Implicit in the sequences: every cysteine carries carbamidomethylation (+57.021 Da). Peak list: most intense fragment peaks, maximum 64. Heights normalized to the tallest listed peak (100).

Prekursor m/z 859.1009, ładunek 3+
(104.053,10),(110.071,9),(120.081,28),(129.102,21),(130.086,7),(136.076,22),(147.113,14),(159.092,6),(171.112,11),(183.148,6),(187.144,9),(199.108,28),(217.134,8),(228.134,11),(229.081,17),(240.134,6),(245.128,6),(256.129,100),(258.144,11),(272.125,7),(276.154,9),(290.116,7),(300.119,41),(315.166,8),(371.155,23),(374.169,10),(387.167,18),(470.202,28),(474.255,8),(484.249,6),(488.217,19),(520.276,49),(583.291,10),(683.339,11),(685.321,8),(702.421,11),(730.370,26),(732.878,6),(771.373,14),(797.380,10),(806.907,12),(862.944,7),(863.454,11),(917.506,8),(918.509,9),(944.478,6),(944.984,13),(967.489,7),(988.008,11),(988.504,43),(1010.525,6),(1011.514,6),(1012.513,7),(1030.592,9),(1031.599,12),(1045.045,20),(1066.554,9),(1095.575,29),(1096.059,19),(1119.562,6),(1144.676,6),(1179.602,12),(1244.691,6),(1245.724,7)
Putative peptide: (+27.99)-GLGMTLSYLFREPATINYPFEK
Confidence in the match: good
PTMs: formylation on the N-terminus
Elemental formula: C120H179N27O34S
Monoisotopic mass: 2574.2828 Da
Share of listed intensity explained: 55%
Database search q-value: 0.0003
Protein match: NADH dehydrogenase [ubiquinone] iron-sulfur protein 8, mitochondrial (Ndufs8, Q8K3J1)
Protein's organism: Mus musculus
Observed mass: 2574.281 Da
Order not fixed by the main ion series: G1-L2, L9-F10, R11-E12, P13-A14, T15-I16, P19-F20
Annotated peaks:
- Imm-M, 104.053
- Imm-F, 120.081
- y1-H2O+, 129.102
- y1-NH3+, 130.086
- Imm-Y, 136.076
- y1+, 147.113
- a2+, 171.112
- b2+, 199.108
- int(PF-CO), 217.134
- a3+, 228.134
- int(PF), 245.128
- b3+, 256.129
- y2-H2O+, 258.144
- y2+, 276.154
- int(GMT), 290.116
- int(PFE), 374.169
- b4+, 387.167
- b5-H2O+, 470.202
- b5+, 488.217
- y4+, 520.276
- b6-H2O+, 583.291
- y5+, 683.339
- y12++, 732.878
- y6+, 797.380
- y14++, 862.944
- y15++, 944.478
- y15++ iso1, 944.984
- y16++, 988.008
- y8+, 1011.514
- y8+ iso1, 1012.513
- y10+, 1179.602

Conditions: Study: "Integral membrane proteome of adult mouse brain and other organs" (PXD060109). Organism: Mus musculus. The sample: genotype: wild type; material: heart; extract: integral membrane fraction (carbonate-extracted); time: adult. Proteolytic enzyme: trypsin.